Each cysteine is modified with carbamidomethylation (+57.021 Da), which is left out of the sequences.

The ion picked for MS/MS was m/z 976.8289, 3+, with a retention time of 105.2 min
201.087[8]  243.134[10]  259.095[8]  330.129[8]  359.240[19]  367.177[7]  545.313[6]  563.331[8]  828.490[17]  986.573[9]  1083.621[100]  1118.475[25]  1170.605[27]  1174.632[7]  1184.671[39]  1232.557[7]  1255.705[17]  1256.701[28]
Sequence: TQHTFSSEAELEEALATPSAGLIADLAR
Confidence in the match: 90%
Mass error: +4.6 ppm | Share of listed intensity explained: 78% | Backbone bonds with an ion: 9 of 27 | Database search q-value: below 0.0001 | Precursor neutral mass: 2927.465 Da | Order not shown by the fragments: T1-H3, T4-E10, L11-L15, S19-A20, G21-I23, A24-D25, L26-R28
Assignments: 201.087: int EA, 243.134: int EL, 259.095: int EE, 330.129: int EAE, 359.240: y3, 367.177: b3, 545.313: y5, 828.490: y8, 986.573: y10, 1083.621: y11, 1118.475: b10, 1184.671: y12, 1255.705: y13

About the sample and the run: The sample comes from Microbacterium sp. Sample conditions: strain: HG3. The digest was prepared with trypsin. Acquisition was done on Q Exactive HF.